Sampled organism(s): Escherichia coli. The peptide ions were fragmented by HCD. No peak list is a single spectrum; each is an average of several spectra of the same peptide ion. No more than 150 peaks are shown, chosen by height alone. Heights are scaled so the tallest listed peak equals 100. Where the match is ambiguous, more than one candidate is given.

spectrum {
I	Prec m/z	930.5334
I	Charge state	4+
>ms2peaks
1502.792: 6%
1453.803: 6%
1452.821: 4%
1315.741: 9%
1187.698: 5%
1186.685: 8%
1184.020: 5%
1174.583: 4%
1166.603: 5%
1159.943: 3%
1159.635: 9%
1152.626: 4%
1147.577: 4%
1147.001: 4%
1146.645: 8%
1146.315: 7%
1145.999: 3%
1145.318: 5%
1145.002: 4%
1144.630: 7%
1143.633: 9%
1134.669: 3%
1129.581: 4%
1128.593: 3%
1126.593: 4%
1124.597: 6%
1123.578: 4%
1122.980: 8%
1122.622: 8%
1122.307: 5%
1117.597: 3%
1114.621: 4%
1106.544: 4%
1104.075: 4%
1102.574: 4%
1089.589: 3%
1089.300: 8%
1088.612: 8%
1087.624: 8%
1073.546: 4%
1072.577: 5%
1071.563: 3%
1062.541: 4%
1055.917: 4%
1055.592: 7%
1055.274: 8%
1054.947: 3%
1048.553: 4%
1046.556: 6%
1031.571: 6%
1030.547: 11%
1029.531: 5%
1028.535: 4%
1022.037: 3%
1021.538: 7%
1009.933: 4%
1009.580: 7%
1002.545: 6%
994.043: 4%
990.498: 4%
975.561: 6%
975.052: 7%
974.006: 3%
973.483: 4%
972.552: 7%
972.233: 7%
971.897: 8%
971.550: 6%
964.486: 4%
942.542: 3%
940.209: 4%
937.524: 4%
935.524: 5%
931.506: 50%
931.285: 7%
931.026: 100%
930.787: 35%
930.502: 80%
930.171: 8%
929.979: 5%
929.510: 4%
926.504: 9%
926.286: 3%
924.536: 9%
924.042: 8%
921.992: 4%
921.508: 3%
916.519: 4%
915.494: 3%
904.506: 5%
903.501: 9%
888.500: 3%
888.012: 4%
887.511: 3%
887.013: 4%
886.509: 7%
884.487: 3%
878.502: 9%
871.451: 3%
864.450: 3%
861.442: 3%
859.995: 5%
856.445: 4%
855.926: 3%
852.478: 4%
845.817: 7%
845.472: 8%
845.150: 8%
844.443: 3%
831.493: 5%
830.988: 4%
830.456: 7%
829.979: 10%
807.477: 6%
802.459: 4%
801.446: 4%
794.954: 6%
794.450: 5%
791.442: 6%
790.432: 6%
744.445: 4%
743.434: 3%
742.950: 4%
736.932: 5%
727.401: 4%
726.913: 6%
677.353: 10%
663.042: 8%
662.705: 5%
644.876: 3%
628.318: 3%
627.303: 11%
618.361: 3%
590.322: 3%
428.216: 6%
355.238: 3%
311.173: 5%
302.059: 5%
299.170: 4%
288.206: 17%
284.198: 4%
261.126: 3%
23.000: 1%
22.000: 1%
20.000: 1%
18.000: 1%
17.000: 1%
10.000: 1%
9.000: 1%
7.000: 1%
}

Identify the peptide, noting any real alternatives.
VALATTHLPLRDIADAITPALLHEVIAILHHDLR (high)

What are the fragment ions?
y2 (288.206); y5 (677.353); y6 (790.432); y7 (903.501); y9 (1087.624); y10 (1186.685); y11 (1315.741); y12 (1452.821); y12^2+ (726.913); y16^2+ (924.042); y21^2+ (1159.635); y26^3+ (971.550); y28^3+ (1054.947); y29^3+ (1088.612); y30^3+ (1122.307); y32^4+ (888.012); b3 (284.198); b4 (355.238); b8 (807.477); b12^2+ (644.876); b14^2+ (736.932); b15^2+ (794.450); b16^2+ (829.979); b17^2+ (886.509); b24^3+ (845.150); y14-NH3^2+ (831.493); precursor-NH3^4+ (926.286); y6 isotope (791.442); b15^2+ isotope (794.954); b24^3+ isotope (845.472); b24^3+ 2nd isotope (845.817); b17^2+ isotope (887.013); b17^2+ 2nd isotope (887.511); y7 isotope (904.506); y16^2+ isotope (924.536); y26^3+ isotope (971.897); y26^3+ 2nd isotope (972.233); y26^3+ 3rd isotope (972.552); y28^3+ isotope (1055.274); y28^3+ 2nd isotope (1055.592); y28^3+ 3rd isotope (1055.917); y10 isotope (1187.698); y12 isotope (1453.803)